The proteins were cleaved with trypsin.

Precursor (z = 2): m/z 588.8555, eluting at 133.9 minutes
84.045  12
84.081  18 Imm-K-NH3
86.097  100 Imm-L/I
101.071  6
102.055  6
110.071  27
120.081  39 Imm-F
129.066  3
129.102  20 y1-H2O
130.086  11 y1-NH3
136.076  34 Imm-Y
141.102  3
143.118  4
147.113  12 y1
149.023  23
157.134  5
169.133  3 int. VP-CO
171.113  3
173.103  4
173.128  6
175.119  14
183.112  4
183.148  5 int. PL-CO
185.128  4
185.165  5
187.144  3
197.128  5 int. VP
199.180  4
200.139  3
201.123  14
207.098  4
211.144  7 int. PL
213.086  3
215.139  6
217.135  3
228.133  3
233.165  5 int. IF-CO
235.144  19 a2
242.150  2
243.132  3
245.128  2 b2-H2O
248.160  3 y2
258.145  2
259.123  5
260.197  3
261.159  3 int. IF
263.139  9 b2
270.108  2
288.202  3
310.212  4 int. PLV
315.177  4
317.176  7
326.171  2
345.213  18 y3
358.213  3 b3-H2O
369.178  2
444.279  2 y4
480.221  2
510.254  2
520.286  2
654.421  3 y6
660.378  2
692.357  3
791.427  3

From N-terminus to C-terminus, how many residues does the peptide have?
Residue count: 10.

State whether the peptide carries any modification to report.
No reportable modification.

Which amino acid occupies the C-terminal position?
The residue is lysine (K).

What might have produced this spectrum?
1. YVIFPLVPTK, probability 99%

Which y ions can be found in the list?
y1, y2, y3, y4 and y6.

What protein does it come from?
Tyrosine--tRNA ligase (A0A3Q0KLH2), residues 265 to 274.